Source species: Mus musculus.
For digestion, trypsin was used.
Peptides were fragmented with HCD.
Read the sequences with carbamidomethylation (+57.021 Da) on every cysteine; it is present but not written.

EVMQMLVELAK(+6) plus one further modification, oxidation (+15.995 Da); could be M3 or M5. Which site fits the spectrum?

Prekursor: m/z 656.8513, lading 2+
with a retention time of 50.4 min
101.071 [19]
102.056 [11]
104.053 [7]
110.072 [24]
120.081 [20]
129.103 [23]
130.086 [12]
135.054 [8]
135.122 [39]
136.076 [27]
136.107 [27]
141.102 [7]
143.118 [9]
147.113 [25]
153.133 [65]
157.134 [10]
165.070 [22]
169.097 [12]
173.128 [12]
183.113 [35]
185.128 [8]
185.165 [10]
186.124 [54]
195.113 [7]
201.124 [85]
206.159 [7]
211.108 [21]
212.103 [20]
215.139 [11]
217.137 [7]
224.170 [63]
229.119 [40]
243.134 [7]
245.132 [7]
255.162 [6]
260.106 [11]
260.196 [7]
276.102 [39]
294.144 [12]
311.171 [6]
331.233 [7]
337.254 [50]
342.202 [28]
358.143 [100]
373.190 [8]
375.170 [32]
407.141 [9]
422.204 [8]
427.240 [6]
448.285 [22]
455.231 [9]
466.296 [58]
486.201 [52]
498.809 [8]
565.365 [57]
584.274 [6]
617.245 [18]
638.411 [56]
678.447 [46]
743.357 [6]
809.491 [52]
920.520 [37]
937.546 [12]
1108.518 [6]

site: M3 | peptide: EVM(ox)QMLVELAK(+6). M3 fits y7 at 809.491 and y8 at 937.546; the alternative, M5, fails to.

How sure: 99%
Fragment ions:
- 153.133: y1
- 224.170: y2
- 337.254: y3
- 466.296: y4
- 565.365: y5
- 678.447: y6
- 809.491: y7
- 937.546: y8
- 229.119: b2
- 135.122: y1-H2O
- 136.107: y1-NH3
- 206.159: y2-H2O
- 448.285: y4-H2O
- 920.520: y8-NH3
- 211.108: b2-H2O
- 358.143: b3-H2O
- 486.201: b4-H2O
- 617.245: b5-H2O
- 102.056: a1
- 201.124: a2
- 157.134: int(LA-CO)
- 185.128: int(LA)
- 215.139: int(EL-CO)
- 217.137: int(ML-CO)
- 243.134: int(EL)
- 245.132: int(ML)
- 260.106: int(QM)
- 276.102: int(M(ox)Q)
- 342.202: int(LVE)
- 373.190: int(QML)
- 375.170: int(VM(ox)Q)
- 407.141: int(M(ox)QM)
- 101.071: imm. Q
- 104.053: imm. M